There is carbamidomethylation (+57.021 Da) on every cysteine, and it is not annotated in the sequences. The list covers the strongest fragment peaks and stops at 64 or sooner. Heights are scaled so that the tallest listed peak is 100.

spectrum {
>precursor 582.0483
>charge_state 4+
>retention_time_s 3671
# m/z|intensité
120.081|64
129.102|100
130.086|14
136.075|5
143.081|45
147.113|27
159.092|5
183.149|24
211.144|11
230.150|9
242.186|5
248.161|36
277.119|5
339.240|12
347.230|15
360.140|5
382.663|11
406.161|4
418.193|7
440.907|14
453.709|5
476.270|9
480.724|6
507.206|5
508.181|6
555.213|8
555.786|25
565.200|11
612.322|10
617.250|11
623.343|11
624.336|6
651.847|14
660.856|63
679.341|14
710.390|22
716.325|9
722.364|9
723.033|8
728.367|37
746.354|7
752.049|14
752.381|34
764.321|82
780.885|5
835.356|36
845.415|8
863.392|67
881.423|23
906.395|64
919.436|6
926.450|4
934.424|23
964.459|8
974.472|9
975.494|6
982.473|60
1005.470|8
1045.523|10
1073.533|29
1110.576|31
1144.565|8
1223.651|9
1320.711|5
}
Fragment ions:
* 120.081 = immonium F
* 129.102 = y1-H2O
* 130.086 = y1-NH3
* 143.081 = b2
* 147.113 = y1
* 183.149 = int PL-CO
* 211.144 = int PL
* 230.150 = y2-H2O
* 242.186 = int LK
* 248.161 = y2
* 277.119 = int FE
* 339.240 = int PLK
* 347.230 = y3
* 360.140 = int TEE
* 406.161 = int EEF
* 440.907 = y11+++
* 453.709 = b8++
* 476.270 = y4
* 507.206 = int TEEF
* 555.786 = y9++
* 612.322 = y10++
* 623.343 = y5
* 651.847 = y11-H2O++
* 660.856 = y11++
* 679.341 = y17+++
* 710.390 = y12++
* 728.367 = y18+++
* 752.049 = y19+++
* 752.381 = y6
* 881.423 = y7
* 906.395 = b8
* 964.459 = y8-H2O
* 982.473 = y8
* 1005.470 = b9
* 1110.576 = y9
* 1223.651 = y10
* 1320.711 = y11
Best hit: AAFERESDVPLKTEEFEVTK
Match confidence: firm, 99%
Theoretical neutral mass: 2324.1536 Da; Error: +4.5 ppm; Intensity explained: 68%; Bonds covered: 15 of 19; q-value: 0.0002; Protein: Myeloid-derived growth factor (MYDGF, Q969H8); Protein positions: 126-145; Protein's organism: Homo sapiens; Order not shown by the fragments: E4-D8

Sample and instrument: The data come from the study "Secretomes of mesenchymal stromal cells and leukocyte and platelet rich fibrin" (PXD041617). The sample originates from Homo sapiens. Sample details: material: L-PRF conditioned medium; extract: conditioned medium, 3 kDa ultrafiltration. Digestion protease: trypsin. For these measurements the instrument was LTQ Orbitrap Elite and fragmentation was done by HCD.